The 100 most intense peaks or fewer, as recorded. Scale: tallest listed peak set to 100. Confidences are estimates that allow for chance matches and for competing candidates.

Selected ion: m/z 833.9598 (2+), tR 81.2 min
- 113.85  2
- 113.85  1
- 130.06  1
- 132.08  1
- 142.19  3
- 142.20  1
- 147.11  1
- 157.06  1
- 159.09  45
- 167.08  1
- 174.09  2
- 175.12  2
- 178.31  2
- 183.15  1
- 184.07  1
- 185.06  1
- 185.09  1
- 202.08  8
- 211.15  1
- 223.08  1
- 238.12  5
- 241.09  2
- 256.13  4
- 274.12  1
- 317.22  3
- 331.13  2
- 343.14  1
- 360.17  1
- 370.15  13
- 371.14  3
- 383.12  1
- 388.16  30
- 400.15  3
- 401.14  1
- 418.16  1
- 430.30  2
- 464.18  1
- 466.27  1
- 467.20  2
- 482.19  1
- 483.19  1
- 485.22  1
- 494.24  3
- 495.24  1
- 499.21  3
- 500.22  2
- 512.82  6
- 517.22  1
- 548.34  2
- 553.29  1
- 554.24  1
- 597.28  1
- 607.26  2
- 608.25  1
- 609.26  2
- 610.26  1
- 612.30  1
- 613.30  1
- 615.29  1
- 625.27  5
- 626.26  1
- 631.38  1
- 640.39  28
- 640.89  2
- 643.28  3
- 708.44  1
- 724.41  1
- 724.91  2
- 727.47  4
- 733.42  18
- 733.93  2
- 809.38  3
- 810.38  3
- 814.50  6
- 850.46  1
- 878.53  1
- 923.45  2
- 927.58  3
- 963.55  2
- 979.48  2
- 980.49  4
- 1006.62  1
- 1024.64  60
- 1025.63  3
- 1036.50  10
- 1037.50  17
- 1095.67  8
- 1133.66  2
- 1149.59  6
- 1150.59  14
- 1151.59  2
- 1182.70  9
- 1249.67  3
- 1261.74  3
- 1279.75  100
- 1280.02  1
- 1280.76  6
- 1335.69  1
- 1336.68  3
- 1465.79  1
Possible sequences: {"NSWPSAPLSSPIIGLK": 0.99}
Elemental formula: C77H123N19O22; Observed mass: 1665.905 Da; Specificity: one end was not made by the enzyme; Order not fixed by the main ion series: N1-S2, S10-I12, G14-L15
Ion assignments:
- 147.11: y(1)
- 159.09: Imm-W
- 167.08: int(PS-H2O)
- 174.09: a(2)
- 183.15: int(PL-CO)
- 184.07: b(2)-H2O
- 185.06: b(2)-NH3
- 185.09: int(PS)
- 202.08: b(2)
- 211.15: int(PL)
- 238.12: int(PSA-H2O)
- 256.13: int(PSA)
- 274.12: int(SW)
- 317.22: y(3)
- 360.17: a(3)
- 370.15: b(3)-H2O
- 371.14: b(3)-NH3
- 388.16: b(3)
- 430.30: y(4)
- 466.27: int(PSAPL)
- 467.20: b(4)-H2O
- 485.22: b(4)
- 512.82: y(10)++
- 548.34: y(11)++
- 553.29: int(PSAPLS)
- 554.24: b(5)-H2O
- 615.29: a(6)
- 625.27: b(6)-H2O
- 626.26: b(6)-NH3
- 631.38: y(13)-H2O++
- 640.39: y(13)++
- 640.89: y(13)++ isotope
- 643.28: b(6)
- 724.91: y(14)-NH3++
- 727.47: y(7)
- 733.42: y(14)++
- 733.93: y(14)++ isotope
- 814.50: y(8)
- 927.58: y(9)
- 1006.62: y(10)-H2O
- 1024.64: y(10)
- 1025.63: y(10) isotope
- 1095.67: y(11)
- 1182.70: y(12)
- 1261.74: y(13)-H2O
- 1279.75: y(13)
- 1280.76: y(13) isotope

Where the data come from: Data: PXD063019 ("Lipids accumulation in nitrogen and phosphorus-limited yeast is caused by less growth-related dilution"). The study covers Yarrowia lipolytica and Rhodotorula toruloides. Experimental condition: strain: IFO0880; material: cells; method: label-free data-dependent acquisition, Orbitrap Fusion Lumos. Protease used: trypsin. Fragmentation technique: HCD.